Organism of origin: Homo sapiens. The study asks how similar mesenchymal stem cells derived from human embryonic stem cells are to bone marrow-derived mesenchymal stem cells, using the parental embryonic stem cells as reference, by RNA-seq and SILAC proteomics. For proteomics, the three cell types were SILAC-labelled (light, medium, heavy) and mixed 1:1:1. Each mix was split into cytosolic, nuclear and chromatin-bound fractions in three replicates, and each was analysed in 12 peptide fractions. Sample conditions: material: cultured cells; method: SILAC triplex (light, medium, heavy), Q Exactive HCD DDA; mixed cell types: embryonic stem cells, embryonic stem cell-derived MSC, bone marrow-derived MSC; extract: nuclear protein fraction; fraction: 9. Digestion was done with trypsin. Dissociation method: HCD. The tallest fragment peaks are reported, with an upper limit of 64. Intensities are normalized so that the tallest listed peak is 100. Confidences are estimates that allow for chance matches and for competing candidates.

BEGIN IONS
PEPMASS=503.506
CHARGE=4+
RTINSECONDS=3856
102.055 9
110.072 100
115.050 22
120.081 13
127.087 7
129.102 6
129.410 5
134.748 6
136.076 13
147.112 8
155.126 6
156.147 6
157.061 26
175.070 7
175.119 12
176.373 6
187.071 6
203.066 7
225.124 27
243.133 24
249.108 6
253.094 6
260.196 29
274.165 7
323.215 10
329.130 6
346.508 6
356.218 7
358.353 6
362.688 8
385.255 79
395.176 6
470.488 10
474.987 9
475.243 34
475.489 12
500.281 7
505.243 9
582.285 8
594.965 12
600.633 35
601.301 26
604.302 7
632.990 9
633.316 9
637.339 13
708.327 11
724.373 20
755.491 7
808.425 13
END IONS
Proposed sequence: GGPGGTPRPIEMHSHDPLR
Assignment confidence: 0.90
Other possibilities: nothing close
Mods: none
Bond coverage: 7 of 18
Precursor neutral mass: 2009.995 Da
Order not fixed by the main ion series: G4-H13, P17-L18
Interpreted peaks: 102.055: Imm-E, 110.072: Imm-H, 115.050: b2, 175.119: y1, 225.124: internal IE-H2O, 243.133: internal IE, 253.094: internal HD, 362.688: y6²⁺, 385.255: y3, 500.281: y4, 600.633: y16³⁺, 632.990: y17³⁺, 637.339: y5, 724.373: y6